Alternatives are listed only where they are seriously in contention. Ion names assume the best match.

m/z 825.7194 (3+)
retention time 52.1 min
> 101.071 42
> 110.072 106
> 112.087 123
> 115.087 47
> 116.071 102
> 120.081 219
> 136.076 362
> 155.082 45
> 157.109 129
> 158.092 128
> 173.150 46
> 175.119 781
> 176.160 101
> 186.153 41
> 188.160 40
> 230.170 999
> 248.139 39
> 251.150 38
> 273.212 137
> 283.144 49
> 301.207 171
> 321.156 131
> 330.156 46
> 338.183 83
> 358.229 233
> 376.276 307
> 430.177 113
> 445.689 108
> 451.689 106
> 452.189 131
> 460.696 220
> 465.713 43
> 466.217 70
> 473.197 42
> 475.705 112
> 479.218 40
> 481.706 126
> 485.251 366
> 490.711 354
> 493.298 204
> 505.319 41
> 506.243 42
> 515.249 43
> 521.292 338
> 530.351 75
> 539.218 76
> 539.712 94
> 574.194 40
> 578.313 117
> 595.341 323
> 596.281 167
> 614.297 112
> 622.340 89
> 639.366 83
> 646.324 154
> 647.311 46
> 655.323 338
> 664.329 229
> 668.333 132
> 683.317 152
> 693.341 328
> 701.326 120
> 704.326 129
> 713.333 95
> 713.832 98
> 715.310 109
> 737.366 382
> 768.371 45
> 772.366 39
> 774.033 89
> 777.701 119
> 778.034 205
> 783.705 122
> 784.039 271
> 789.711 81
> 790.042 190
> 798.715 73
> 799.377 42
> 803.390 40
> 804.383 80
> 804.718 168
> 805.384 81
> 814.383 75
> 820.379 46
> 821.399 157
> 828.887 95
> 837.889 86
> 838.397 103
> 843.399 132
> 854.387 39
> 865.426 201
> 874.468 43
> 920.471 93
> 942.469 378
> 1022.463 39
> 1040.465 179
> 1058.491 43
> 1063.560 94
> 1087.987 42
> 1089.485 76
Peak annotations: [(175.12, "y1"), (338.18, "y2"), (485.25, "y3"), (614.30, "y4"), (701.33, "y5"), (772.37, "y6"), (843.40, "y7"), (942.47, "y8"), (301.21, "b1"), (358.23, "b2"), (521.29, "b3"), (622.34, "b4"), (737.37, "b5"), (865.43, "b6"), (1063.56, "b8"), (157.11, "y1-H2O"), (158.09, "y1-NH3"), (321.16, "y2-NH3"), (596.28, "y4-H2O"), (683.32, "y5-H2O"), (539.22, "y9-H2O^2"), (539.71, "y9-NH3^2"), (273.21, "a1"), (493.30, "a3"), (804.38, "precursor-CH4SO^3"), (101.07, "imm. Q"), (112.09, "imm. R-NH3"), (120.08, "imm. F"), (136.08, "imm. Y"), (230.17, "cleaved tag"), (804.72, "precursor-CH4SO^3 13C")]
Call: [TMT6plex]-AGYTDQVVIGM[Oxidation]DVAASEFYR with a calcium ion in place of two protons (+37.947 Da); the site is not settled (0.90)
Protein: Alpha-enolase (Eno1, P17182) | Residues: 234-253 | Taxon: Mus musculus | Precursor neutral mass: 2474.136 Da

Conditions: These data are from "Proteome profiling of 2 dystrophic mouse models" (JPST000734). Origin (species): Mus musculus. Recorded for this sample: strain: C57BL/6 background; material: tibialis anterior muscle; health: mixed: healthy and Duchenne muscular dystrophy models; time: 80 weeks of age; multiplexed genotypes: wild type, mdx, mdx52 (3 mice each); fraction: IEF fraction 14. The peptides result from digestion with trypsin. The spectra come from Q Exactive, and fragmentation was by HCD.